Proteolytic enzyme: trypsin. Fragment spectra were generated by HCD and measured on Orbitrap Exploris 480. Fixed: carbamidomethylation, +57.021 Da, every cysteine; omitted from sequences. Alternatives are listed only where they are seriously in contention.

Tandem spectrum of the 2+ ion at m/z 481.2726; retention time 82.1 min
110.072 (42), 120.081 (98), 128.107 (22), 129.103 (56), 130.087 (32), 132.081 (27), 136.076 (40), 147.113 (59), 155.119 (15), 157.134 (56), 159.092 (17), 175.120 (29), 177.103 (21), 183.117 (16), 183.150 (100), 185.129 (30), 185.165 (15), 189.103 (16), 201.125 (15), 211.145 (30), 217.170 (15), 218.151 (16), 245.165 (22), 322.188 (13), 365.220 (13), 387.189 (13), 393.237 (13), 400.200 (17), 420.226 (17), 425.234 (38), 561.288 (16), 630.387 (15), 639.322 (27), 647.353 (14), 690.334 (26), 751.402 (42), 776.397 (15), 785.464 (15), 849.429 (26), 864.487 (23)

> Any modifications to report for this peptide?
The answer is no.

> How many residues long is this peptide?
9 residues long.

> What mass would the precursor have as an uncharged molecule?
With 1.00728 as the proton mass, (m/z − 1.00728) × 2 = 960.531 Da.

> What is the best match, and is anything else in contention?
PLSLDAFAK, very high, 99%

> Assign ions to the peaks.
147.11 -> y1+ | 218.15 -> y2+ | 365.22 -> y3+ | 751.40 -> y7+ | 864.49 -> y8+ | 211.15 -> b2+ | 129.10 -> y1-H2O+ | 130.09 -> y1-NH3+ | 201.13 -> y2-NH3+ | 183.15 -> a2+ | 387.19 -> internal-SLDA | 120.08 -> imm. F

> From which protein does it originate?
Chaperonin subunit 6a zeta (692796, Q2F6C3), residues 299 to 307.

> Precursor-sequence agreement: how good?
The error is +2.7 ppm relative to the theoretical m/z of 481.2713.

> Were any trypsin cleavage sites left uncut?
None.

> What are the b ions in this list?
b2.